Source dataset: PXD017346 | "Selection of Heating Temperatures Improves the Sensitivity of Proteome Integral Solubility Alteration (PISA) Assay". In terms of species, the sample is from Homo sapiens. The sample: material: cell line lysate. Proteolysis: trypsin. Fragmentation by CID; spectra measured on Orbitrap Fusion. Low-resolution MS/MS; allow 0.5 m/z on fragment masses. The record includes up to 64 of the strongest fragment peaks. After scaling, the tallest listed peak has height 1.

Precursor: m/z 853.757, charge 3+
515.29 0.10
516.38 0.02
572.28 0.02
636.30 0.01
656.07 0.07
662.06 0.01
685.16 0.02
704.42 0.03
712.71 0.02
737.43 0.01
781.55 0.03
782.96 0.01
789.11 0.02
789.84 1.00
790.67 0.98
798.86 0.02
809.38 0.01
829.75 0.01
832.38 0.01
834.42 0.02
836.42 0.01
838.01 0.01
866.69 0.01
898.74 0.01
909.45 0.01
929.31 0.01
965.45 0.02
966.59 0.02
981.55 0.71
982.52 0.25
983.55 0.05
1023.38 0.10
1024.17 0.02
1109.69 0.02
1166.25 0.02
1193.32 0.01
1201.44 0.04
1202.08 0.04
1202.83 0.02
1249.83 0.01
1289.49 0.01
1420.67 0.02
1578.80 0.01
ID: (tmt)-LGDFFGDPGNPPEFNPSGSK(tmt) with a sodium ion in place of a proton (+21.982 Da) (unlocalised) 0.40; none of these 0.60
Labelled peaks:
ion	m/z
b3	515.29
b3 iso1	516.38
y10 2+	656.07
y5	704.42
b13-H2O 2+	789.11
y13 2+	789.84
b7	981.55
b7 iso1	982.52
y17 2+	1023.38